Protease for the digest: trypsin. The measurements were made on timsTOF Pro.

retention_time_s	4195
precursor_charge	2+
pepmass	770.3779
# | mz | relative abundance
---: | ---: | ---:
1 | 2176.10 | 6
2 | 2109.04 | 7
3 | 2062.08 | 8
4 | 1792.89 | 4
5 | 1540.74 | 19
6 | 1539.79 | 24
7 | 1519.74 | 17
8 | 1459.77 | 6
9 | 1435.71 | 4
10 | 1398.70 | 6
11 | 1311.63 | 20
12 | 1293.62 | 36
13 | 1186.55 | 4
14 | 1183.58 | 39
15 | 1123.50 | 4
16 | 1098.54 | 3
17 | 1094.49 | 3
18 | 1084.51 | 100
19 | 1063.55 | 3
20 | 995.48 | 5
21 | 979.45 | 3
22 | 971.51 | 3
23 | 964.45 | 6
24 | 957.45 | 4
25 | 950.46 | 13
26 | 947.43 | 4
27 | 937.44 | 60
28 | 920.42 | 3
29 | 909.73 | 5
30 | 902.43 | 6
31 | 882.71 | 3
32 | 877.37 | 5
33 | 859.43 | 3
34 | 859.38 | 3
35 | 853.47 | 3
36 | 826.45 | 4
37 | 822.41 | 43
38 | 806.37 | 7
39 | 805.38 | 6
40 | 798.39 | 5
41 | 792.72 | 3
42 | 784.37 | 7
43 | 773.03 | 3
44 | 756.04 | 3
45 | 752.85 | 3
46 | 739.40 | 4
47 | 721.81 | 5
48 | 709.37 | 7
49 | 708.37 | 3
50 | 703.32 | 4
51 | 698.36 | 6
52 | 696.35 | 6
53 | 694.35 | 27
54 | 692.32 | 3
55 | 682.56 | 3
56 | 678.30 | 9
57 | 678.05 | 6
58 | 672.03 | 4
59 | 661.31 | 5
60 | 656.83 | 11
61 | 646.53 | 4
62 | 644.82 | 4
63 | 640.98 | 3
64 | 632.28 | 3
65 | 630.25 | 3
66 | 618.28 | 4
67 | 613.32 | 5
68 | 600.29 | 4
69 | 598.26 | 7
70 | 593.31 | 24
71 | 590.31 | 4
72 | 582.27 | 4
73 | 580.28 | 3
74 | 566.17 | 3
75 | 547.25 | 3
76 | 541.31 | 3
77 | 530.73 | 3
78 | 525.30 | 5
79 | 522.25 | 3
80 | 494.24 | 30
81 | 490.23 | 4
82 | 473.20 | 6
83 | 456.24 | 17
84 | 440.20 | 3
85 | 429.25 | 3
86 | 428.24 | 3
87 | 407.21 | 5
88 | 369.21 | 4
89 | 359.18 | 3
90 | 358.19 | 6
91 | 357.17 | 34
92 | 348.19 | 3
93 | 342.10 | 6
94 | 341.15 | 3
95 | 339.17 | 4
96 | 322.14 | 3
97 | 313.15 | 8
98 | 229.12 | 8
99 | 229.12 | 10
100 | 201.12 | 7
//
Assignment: DLQVFDQTVSTMR 99%
Chemical formula: C65H106N18O23S
Mass error: +0.9 ppm
Intensity explained: 53%
Cleavages seen: 9 of 12
Observed mass: 1538.741 Da
Order taken from the database: D1-L2, T11-R13
Explained peaks:
ion	m/z
a2	201.12
b2	229.12
b3-H2O	339.17
b3	357.17
y3	407.21
b4	456.24
internal QVFD	490.23
y4	494.24
y5	593.31
y6	694.35
y7-NH3	805.38
y7	822.41
y8-NH3	920.42
y8	937.44
y9	1084.51
y10	1183.58
y11-H2O	1293.62
y11	1311.63